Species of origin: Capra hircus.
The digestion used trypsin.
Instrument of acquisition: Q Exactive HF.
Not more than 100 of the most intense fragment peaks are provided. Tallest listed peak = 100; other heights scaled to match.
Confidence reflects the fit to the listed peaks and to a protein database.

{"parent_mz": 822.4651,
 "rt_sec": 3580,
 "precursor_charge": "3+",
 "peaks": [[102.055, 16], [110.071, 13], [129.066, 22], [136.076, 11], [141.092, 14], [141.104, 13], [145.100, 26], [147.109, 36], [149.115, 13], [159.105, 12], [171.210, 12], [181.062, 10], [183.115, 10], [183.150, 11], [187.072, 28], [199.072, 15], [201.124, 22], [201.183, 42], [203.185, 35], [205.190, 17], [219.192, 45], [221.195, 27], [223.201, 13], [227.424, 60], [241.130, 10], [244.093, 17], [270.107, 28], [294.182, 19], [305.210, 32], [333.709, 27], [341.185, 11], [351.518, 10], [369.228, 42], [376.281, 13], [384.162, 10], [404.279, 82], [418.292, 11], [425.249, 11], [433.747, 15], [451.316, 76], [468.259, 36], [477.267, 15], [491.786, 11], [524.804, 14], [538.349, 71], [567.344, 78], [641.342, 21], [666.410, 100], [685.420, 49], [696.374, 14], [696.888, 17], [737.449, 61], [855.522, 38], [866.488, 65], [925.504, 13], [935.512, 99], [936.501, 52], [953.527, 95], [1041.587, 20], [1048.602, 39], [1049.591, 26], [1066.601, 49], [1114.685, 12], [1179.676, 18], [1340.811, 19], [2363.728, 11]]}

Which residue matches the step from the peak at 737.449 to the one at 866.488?
Here the gap is 129.039, a match for glutamate (E) with its residue mass of 129.043.

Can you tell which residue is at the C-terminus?
K (lysine).

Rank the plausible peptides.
{"[+304.2054]-VYVAESLISSAGEGLFSK[+304.2054]": "99%"}

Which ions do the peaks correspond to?
imm. E = 102.055, int AG = 129.066, imm. Y = 136.076, int GE = 187.072, int SL = 201.124, int GEG = 244.093, cleaved tag = 305.210, a1 = 376.281, b1 = 404.279, y1 = 451.316, y2 = 538.349, b2 = 567.344, b3 = 666.410, y3 = 685.420, b4 = 737.449, y5 = 855.522, b5 = 866.488, b6-H2O = 935.512, b6 = 953.527, y7 = 1041.587, b7-H2O = 1048.602, b7 = 1066.601